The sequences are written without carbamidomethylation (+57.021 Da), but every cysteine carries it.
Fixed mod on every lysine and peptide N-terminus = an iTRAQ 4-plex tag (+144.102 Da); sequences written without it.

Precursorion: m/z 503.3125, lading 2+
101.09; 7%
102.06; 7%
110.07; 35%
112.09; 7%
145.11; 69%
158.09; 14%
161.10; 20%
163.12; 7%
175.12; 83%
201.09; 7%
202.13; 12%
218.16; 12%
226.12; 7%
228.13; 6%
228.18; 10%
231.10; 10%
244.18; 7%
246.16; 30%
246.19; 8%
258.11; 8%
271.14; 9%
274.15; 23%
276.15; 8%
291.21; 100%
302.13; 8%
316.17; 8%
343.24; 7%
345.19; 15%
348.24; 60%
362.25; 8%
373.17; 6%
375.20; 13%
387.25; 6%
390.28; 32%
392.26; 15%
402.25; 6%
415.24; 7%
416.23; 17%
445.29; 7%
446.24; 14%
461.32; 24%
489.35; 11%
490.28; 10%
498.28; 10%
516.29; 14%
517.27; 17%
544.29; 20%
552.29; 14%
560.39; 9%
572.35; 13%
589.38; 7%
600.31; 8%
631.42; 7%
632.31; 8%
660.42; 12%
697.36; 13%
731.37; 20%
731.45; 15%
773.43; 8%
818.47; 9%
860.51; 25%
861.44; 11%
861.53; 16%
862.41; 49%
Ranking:
- TEAAVVK 99%
Modifications: only the fixed ones | Elemental formula: C39[13C]6H80N10[15N]2O13 | Calculated monoisotopic mass: 1004.6110 Da | Precursor mass error: -0.5 ppm | Explained intensity: 30% | Backbone bonds with an ion: 6 of 6 | Source protein: Epididymal-specific lipocalin-5 (Lcn5, A2AJB7) | Location: 27-33 | Taxon: Mus musculus | Specificity: one end was not made by the enzyme | Order not shown by the fragments: none
Interpreted peaks: [(291.21, "y1 +K"), (390.28, "y2 +V"), (489.35, "y3 +V"), (560.39, "y4 +A"), (631.42, "y5 +A"), (246.16, "b1 +T"), (375.20, "b2 +E"), (446.24, "b3 +A"), (517.27, "b4 +A"), (218.16, "a1"), (102.06, "immonium E"), (145.11, "whole tag")]

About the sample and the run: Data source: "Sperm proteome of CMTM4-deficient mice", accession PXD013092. Sample: Mus musculus. Sample details: material: sperm; itraq mix: Cmtm4 knockout and wild type. Digestion enzyme: trypsin. Acquisition was done on Q Exactive.